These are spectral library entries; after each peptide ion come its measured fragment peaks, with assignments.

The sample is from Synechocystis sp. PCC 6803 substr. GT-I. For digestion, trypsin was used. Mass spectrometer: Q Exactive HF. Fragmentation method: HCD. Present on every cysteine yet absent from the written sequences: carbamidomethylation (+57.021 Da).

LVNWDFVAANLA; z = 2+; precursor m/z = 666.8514
115.09 | 148 "int AA-28"
120.08 | 314 "imm(F)"
133.06 | 141
133.09 | 179
143.08 | 370 "int AA"
183.11 | 116
185.16 | 999 "a2"
186.09 | 580 "int AN"
200.14 | 599 "int NL-28"
203.14 | 770 "y2"
213.16 | 602 "b2"
214.12 | 143 "int VN"
227.14 | 271
228.13 | 492 "int NL"
233.13 | 145
254.15 | 252
255.13 | 169
257.12 | 798 "int AAN"
261.12 | 220
263.10 | 139 "int DF"
273.14 | 155 "int NW-28"
299.17 | 207 "y3-18"
300.16 | 149 "y3-17"
301.13 | 364 "int NW"
317.18 | 116 "y3"
325.19 | 219
327.20 | 406 "b3"
342.21 | 230
353.18 | 121
359.03 | 242
362.17 | 129 "int DFV"
370.21 | 358 "y4-18"
371.19 | 160 "y4-17"
374.21 | 137
384.18 | 165
416.16 | 414 "int NWD"
433.21 | 136 "int DFVA"
437.73 | 158
442.23 | 215 "y5-17"
469.28 | 113
473.25 | 180
475.26 | 118
563.23 | 239 "int NWDF"
628.31 | 289 "b5"
639.07 | 114
639.40 | 121
645.27 | 133
662.29 | 301
731.37 | 125
733.33 | 211
758.35 | 283 "b6-17"
775.38 | 600 "b6"
787.34 | 114
804.36 | 160
846.43 | 135
857.42 | 325 "b7-17"
874.45 | 448 "b7"
917.45 | 175
928.46 | 204 "b8-17"
945.48 | 451 "b8"
999.50 | 152 "b9-17"
1016.52 | 203 "b9"
1113.54 | 128 "b10-17"
1130.57 | 118 "b10"
How sure: 0.99

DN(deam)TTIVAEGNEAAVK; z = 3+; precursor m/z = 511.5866
120.08 | 154
129.10 | 120 "y1-18"
130.09 | 78 "y1-17"
143.08 | 73
143.12 | 67
145.10 | 99
147.11 | 159 "y1"
161.09 | 60
171.08 | 108
171.11 | 161
173.09 | 151
175.12 | 111
185.06 | 72
199.11 | 83
200.10 | 87
201.09 | 116
203.07 | 72 "a2"
215.14 | 66
231.06 | 90 "b2"
231.10 | 60
232.14 | 114
246.18 | 93 "y2"
294.18 | 64
298.18 | 57
302.13 | 127
312.19 | 122
317.22 | 98 "y3"
360.20 | 98
388.26 | 112 "y4"
391.21 | 79
393.18 | 134
397.14 | 113
413.24 | 58 "int IVAE"
414.16 | 66
415.14 | 180 "b4-18"
424.22 | 96
433.16 | 64 "b4"
441.24 | 60
447.23 | 595
524.27 | 71
527.25 | 61
528.23 | 158 "b5-18"
542.28 | 117 "y11-17^2"
544.25 | 72
546.24 | 59 "b5"
562.26 | 999
585.32 | 61
594.33 | 57
595.31 | 167
613.32 | 556
633.29 | 584
688.36 | 229 "y7"
689.35 | 130
694.38 | 57
712.39 | 174
734.34 | 199
781.41 | 152
785.35 | 295
817.40 | 99 "y8"
818.40 | 67
821.38 | 185
876.48 | 69
888.44 | 157 "y9"
889.43 | 124
How sure: 0.98

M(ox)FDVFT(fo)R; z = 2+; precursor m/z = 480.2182
70.07 | 51
72.08 | 257 "imm(V)"
74.06 | 999
84.05 | 29
86.10 | 220
91.06 | 29
120.08 | 300 "imm(F)"
130.03 | 44
136.08 | 30
143.12 | 26
147.11 | 40
157.13 | 115
158.10 | 84
159.09 | 52
160.87 | 21
171.69 | 22
173.13 | 36
175.09 | 146
175.12 | 187 "y1"
187.11 | 38
197.05 | 24
199.11 | 24
203.12 | 422
227.10 | 25
231.11 | 120 "b2-64"
246.06 | 25
258.16 | 45
267.12 | 742 "a2"
269.12 | 91
273.09 | 98
276.78 | 25
277.41 | 24
295.11 | 153 "b2"
304.16 | 40 "y2"
318.11 | 33
327.10 | 48
346.14 | 121 "b3-64"
379.68 | 24
386.21 | 23
388.69 | 51
405.22 | 200
410.14 | 119 "b3"
411.69 | 274
425.22 | 217
434.20 | 47 "y3-17"
448.22 | 744 "prec-64^2"
448.25 | 38
451.23 | 556 "y3"
471.71 | 113 "prec-17^2"
504.29 | 135
550.30 | 668 "y4"
589.29 | 26
592.32 | 25
619.32 | 124
648.30 | 28 "y5-17"
665.33 | 796 "y5"
675.32 | 35
677.66 | 39
775.37 | 49
776.37 | 92
812.39 | 233 "y6"
814.92 | 24
822.38 | 414
How sure: 0.90